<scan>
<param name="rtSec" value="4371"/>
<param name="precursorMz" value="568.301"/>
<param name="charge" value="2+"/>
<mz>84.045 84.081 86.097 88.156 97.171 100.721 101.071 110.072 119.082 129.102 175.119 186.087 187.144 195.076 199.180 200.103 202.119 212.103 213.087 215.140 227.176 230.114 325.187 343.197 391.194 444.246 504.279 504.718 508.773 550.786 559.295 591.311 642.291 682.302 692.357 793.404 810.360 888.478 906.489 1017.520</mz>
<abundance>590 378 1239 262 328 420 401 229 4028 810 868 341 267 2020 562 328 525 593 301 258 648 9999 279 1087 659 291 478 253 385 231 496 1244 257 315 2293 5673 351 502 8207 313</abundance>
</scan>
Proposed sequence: TQLTTSLSER
P(correct): 99%
Modified residues: none
Elemental formula: C46H82N14O19
Calculated monoisotopic mass: 1134.5881 Da
Explained intensity: 76%
Bond coverage: 7 of 9
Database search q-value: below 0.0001
Protein: Dynactin subunit 1 (DCTN1-p150, P13496)
Residues: 123-132
Neutral mass: 1134.587 Da
Stretches of unproven order: T1-Q2, S8-E9
Matched peaks:
- y1, 175.119
- y3, 391.194
- y4, 504.279
- y5, 591.311
- y6, 692.357
- y7, 793.404
- y8, 906.489
- b2, 230.114
- b3, 343.197
- b4, 444.246
- y8-18, 888.478
- y9-17, 1017.520
- y9-18^2, 508.773
- b2-18, 212.103
- b2-17, 213.087
- b3-18, 325.187
- a2, 202.119
- precursor-18^2, 559.295
- internal LT-28, 187.144
- internal LT, 215.140
- Imm-E-18, 84.045
- Imm-L/I, 86.097
- Imm-Q, 101.071

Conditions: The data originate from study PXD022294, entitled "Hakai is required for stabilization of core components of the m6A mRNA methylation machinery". The sample was prepared from Drosophila melanogaster. Sample details: strain: S2R+; material: cells; genotype: control knockdown (lacZ dsRNA). The proteins had been digested by trypsin. Instrument: Q Exactive Plus, HCD.